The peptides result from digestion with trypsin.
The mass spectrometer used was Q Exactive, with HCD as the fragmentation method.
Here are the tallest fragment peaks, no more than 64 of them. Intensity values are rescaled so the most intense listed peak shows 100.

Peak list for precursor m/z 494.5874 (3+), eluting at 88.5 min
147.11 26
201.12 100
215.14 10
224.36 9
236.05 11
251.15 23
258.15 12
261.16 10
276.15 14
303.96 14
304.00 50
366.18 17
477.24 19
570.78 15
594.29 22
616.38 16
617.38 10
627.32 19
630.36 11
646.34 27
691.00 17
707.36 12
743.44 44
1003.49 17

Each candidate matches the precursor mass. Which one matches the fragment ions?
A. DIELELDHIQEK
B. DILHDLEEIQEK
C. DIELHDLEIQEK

It's B: DILHDLEEIQEK. Matched ions (b and y): 3 for A, 8 for B and 4 for C.

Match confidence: near certain
Annotation: 201.12 (a2), 646.34 (y5), 147.11 (y1), 251.15 (internal LH), 594.29 (b5), 627.32 (y10++), 1003.49 (y8), 570.78 (y9++), 276.15 (y2), 707.36 (b6), 258.15 (y2-H2O)